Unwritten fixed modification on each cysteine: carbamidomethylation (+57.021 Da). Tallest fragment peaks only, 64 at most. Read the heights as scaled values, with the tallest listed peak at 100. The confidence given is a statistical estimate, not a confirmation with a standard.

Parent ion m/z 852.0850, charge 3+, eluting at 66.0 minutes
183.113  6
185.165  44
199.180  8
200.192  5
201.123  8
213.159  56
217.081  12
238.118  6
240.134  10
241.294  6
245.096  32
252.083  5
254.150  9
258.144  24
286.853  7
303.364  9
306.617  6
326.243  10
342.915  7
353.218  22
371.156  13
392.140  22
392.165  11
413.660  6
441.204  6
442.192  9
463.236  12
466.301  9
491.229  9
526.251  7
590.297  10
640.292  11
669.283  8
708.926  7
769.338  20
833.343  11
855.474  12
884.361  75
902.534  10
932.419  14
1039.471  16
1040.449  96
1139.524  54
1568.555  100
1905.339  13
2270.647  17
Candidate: VIISAPSADAPM[Oxidation]FVVGVN[Deamidated]ENSYEK
Conf.: 55%
Alternative assignments: VIISAP[Oxidation]SADAPMFVVGVN[Deamidated]ENSYEK - 15%; VIISAPSADAP[Oxidation]MFVVGVN[Deamidated]ENSYEK - 15%
Measured neutral mass: 2553.233 Da
Peak identities (first sequence): 1040.449 (y9) | 884.361 (y7) | 213.159 (b2) | 1139.524 (y10) | 185.165 (a2) | 245.096 (internal PM[Oxidation]) | 258.144 (y2-H2O) | 769.338 (y6) | 371.156 (internal PSAD) | 392.165 (internal PM[Oxidation]F) | 640.292 (y5) | 326.243 (b3) | 590.297 (internal PM[Oxidation]FVV) | 491.229 (internal PM[Oxidation]FV) | 466.301 (b5-H2O) | 442.192 (internal PSADA) | 201.123 (internal IS) | 526.251 (y4) | 183.113 (internal IS-H2O)

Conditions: The material is from Schistosoma mansoni. Sample details: material: esophageal fragment of adult worm; time: adult, 45 days after mouse infection. Proteins were cut into peptides with trypsin. The experiment used Q Exactive HF as its mass spectrometer.